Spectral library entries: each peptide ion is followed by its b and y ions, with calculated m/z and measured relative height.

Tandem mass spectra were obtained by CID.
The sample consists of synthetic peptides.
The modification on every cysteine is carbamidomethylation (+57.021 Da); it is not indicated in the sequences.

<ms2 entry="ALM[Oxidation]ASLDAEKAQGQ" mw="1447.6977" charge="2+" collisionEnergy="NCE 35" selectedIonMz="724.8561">
<m_z>1245.614 1117.556 846.395 623.311 651.822 531.289 1046.519 660.331 918.424 1302.636 959.479 632.796 403.201 603.317 789.381 332.164 731.368 490.233 559.282 718.344 204.098 523.763 689.338</m_z>
<abundance>1000 540 500 470 440 410 340 320 320 250 220 190 180 180 180 150 120 110 50 40 30 30 30</abundance>
<ann>"b12" "b11" "y8" "b12^2" "b13^2" "y5" "b10" "y6" "b9" "b13" "y9" "y12^2" "b4" "b6" "b8" "b3" "y7" "b5" "b11^2" "b7" "y2" "b10^2" "y13^2"</ann>
</ms2>

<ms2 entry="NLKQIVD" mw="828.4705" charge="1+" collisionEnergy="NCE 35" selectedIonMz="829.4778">
<m_z>696.440 597.372 484.288 602.351 356.229 715.435 474.256</m_z>
<abundance>1000 620 270 250 90 90 80</abundance>
<ann>"b6" "b5" "b4" "y5" "b3" "y6" "y4"</ann>
</ms2>

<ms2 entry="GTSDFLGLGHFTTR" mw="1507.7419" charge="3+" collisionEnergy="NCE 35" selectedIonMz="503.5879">
<m_z>675.844 444.738 632.328 359.685 574.814 416.227 159.076 524.283 331.174 621.288 718.363</m_z>
<abundance>1000 333 130 58 58 43 29 29 14 14 14</abundance>
<ann>"y12^2" "y8^2" "y11^2" "y6^2" "y10^2" "y7^2" "b2" "y4" "y5^2" "b6" "y6"</ann>
</ms2>

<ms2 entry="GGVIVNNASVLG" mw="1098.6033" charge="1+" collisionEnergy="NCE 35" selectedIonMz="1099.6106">
<m_z>1024.579 911.495 812.426 725.394 674.347 540.314 654.357 773.415 886.499 985.568</m_z>
<abundance>1000 400 120 50 40 30 30 20 20 10</abundance>
<ann>"b11" "b10" "b9" "b8" "y7" "b6" "b7" "y8" "y9" "y10"</ann>
</ms2>

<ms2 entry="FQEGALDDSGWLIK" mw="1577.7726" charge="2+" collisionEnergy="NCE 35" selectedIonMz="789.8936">
<m_z>933.468 1046.552 1303.653 1174.610 703.414 818.441 276.134 646.320 761.346 405.177 1117.589 1432.674 533.235 373.281 876.373 1206.506 616.382 652.330 1319.590 559.360 260.197 963.405 462.198 1020.427</m_z>
<abundance>1000 720 710 480 230 230 210 190 140 130 130 130 120 100 90 90 80 80 70 50 40 30 20 20</abundance>
<ann>"y8" "y9" "y12" "y11" "y6" "y7" "b2" "b6" "b7" "b3" "y10" "b13" "b5" "y3" "b8" "b11" "y5" "y12^2" "b12" "y4" "y2" "b9" "b4" "b10"</ann>
</ms2>

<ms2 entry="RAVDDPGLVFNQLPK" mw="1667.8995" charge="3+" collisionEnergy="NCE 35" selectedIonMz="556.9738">
<m_z>713.378 746.420 462.251 824.426 244.166 412.717 423.248 845.488 599.351 535.785 711.342 373.713 656.836 761.904 923.495 357.250 485.308 592.807 721.388 442.241 356.175 479.790 614.340 654.321 671.854 756.906 958.572 1015.594 243.158 508.300</m_z>
<abundance>1000 600 420 310 230 230 230 190 180 170 170 110 110 90 80 70 70 40 40 30 20 20 20 20 20 20 20 20 10 10</abundance>
<ann>"b13^2" "y6" "b9^2" "b8" "y2" "b8^2" "y7^2" "y7" "y5" "b10^2" "b7" "y6^2" "b12^2" "b14^2" "b9" "y3" "y4" "b11^2" "y13^2" "b4" "b7^2" "y8^2" "y11^2" "b6" "y12^2" "y14^2" "y8" "y9" "y4^2" "y9^2"</ann>
</ms2>

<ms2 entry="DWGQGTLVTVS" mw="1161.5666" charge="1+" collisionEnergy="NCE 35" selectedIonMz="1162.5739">
<m_z>1057.531 857.415 958.463 758.347 861.468 804.446 1047.547 645.263</m_z>
<abundance>1000 487 211 118 39 26 26 13</abundance>
<ann>"b10" "b8" "b9" "b7" "y9" "y8" "y10" "b6"</ann>
</ms2>

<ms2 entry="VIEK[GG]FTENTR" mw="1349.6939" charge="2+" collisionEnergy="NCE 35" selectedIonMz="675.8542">
<m_z>767.368 620.300 569.778 519.252 390.210 731.409 584.340 1009.506 1138.549 505.257 626.320 832.456 961.499 276.167 1075.542 213.160 538.275 588.798 342.202 416.732 1176.589 481.253 310.654</m_z>
<abundance>1000 790 710 440 390 360 350 330 330 280 280 210 200 110 90 70 70 70 60 50 50 20 10</abundance>
<ann>"y6" "y5" "y8^2" "y4" "y3" "b5" "b4" "y7" "y8" "y7^2" "y9^2" "b6" "b7" "y2" "b8" "b2" "b8^2" "b9^2" "b3" "b6^2" "b9" "b7^2" "y5^2"</ann>
</ms2>

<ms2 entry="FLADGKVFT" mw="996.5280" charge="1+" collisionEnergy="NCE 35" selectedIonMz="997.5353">
<m_z>731.409 878.477 632.340 551.319 737.383 850.467 447.224 666.346 504.245 494.297</m_z>
<abundance>1000 810 280 100 70 70 60 60 50 10</abundance>
<ann>"b7" "b8" "b6" "y5" "y7" "y8" "b4" "y6" "b5" "y4"</ann>
</ms2>

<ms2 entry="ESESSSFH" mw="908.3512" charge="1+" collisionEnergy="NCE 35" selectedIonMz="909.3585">
<m_z>346.124 780.316 390.177 564.241 477.209 433.157 520.189 303.145 693.284</m_z>
<abundance>1000 893 786 750 679 322 250 36 36</abundance>
<ann>"b3" "y7" "y3" "y5" "y4" "b4" "b5" "y2" "y6"</ann>
</ms2>